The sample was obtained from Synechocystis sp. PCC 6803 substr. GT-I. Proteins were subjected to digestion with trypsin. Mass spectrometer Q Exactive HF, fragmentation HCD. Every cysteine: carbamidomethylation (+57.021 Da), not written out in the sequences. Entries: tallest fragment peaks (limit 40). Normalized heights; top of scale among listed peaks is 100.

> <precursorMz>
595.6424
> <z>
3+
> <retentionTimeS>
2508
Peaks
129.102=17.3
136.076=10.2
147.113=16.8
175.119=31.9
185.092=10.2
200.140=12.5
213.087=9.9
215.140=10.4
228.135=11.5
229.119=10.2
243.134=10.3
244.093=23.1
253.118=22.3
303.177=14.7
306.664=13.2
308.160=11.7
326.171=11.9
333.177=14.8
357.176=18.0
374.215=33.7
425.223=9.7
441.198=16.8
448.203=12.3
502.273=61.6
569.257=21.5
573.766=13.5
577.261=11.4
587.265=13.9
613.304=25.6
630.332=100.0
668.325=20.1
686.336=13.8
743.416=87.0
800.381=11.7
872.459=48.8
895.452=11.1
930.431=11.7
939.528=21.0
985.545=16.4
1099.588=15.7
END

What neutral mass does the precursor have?
Mass (neutral) 1783.905 Da, computed as (m/z − 1.00728) × 3.

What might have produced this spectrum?
* ETIDQVNLEIQQAQR [99%]

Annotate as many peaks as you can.
175.119 is y(1); 200.140 is int. QV-CO; 213.087 is b(2)-H2O; 215.140 is int. TI; 228.135 is int. QV; 229.119 is int. ID; 243.134 is int. LE; 244.093 is int. DQ; 303.177 is y(2); 326.171 is b(3)-H2O; 357.176 is int. IDQ; 374.215 is y(3); 441.198 is b(4)-H2O; 502.273 is y(4); 569.257 is b(5)-H2O; 587.265 is b(5); 613.304 is y(5)-NH3; 630.332 is y(5); 668.325 is b(6)-H2O; 686.336 is b(6); 743.416 is y(6); 800.381 is b(7); 872.459 is y(7); 895.452 is b(8)-H2O; 985.545 is y(8); 1099.588 is y(9)